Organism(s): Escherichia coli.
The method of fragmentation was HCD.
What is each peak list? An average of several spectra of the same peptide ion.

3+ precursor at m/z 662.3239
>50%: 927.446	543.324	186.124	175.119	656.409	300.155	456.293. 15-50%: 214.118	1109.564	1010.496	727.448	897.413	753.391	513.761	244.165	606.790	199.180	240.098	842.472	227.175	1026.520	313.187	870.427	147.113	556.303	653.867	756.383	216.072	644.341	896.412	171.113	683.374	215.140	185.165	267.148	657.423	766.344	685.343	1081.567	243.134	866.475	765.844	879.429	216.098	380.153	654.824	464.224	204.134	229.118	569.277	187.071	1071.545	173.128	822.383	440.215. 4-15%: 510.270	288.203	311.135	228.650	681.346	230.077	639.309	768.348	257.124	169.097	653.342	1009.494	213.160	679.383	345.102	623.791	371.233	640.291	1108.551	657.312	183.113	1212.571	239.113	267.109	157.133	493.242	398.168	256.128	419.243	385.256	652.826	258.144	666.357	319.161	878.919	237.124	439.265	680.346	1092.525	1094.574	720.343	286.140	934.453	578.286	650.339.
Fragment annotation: y1 (175.119); y2 (288.203); y4 (456.293); y4 2+ (228.650); y5 (543.324); y6 (656.409); y7 (727.448); y8 (842.472); y10 (1071.545); b2 (257.124); y4-NH3 (439.265); y13-H2O 2+ (720.343); b2-H2O (239.113); b2-NH3 (240.098); b3-NH3 (311.135); b4-NH3 (398.168); b5-H2O (510.270); b6-H2O (639.309); b6-NH3 (640.291); b7-H2O (768.348); b8-H2O (896.412); internal SPA (256.128); internal DAL (300.155); internal NN(deam)D (345.102); y6 iso1 (657.423)
Peptide call: QQASLEEQNN(deam)DALSPAIR [tentative, 45%] or QQASLEEQN(deam)NDALSPAIR [tentative, 45%] or QQASLEEQ(deam)NNDALSPAIR [speculative, 5%]
The doubt is over which residue is modified.
From protein: Dihydrolipoyllysine-residue succinyltransferase component of 2-oxoglutarate dehydrogenase complex (sucB, P0AFG6) | Residues: 102-119